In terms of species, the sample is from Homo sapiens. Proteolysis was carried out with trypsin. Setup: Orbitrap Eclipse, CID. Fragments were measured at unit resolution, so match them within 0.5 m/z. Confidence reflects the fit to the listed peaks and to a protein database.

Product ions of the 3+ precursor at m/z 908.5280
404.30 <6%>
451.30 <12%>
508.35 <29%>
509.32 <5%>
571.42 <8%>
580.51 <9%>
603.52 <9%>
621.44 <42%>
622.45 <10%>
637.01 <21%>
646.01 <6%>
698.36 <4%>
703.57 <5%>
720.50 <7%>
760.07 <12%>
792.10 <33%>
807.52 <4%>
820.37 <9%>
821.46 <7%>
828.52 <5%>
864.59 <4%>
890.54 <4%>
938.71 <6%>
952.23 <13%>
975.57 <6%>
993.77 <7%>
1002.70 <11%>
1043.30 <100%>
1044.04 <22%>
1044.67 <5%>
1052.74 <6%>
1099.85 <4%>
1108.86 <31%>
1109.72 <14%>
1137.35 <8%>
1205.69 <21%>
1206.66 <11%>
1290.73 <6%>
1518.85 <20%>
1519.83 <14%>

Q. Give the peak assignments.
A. 451.30 y_1 +K(tmtpro), 508.35 y_2 +G, 621.44 y_3 +I, 720.50 y_4 +V, 1205.69 y_9, 603.52 y_9(2+), 404.30 b_1 +(tmtpro)-V, 828.52 b_5, 975.57 b_6 +F, 1290.73 b_9 +TTI, 646.01 b_9(2+), 1518.85 b_11 +DL, 760.07 b_11(2+), 952.23 b_15(2+), 1002.70 b_16(2+) +T, 1108.86 b_18(2+) +VI, 1137.35 b_19(2+) +G, 698.36 b_4-NH3, 993.77 b_16-H2O(2+), 1043.30 b_17-H2O(2+), 1099.85 b_18-H2O(2+), 509.32 y_2 isotope, 622.45 y_3 isotope, 1206.66 y_9 isotope, 1519.83 b_11 isotope

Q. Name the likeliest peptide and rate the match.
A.
* (tmtpro)-VPDVLFTTIDLPTDATVIGK(tmtpro) (almost certain, 99%)

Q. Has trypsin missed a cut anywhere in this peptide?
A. No missed cleavages.

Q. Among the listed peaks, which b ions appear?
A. b1, b5, b6, b9, b11, b15, b16, b18 and b19.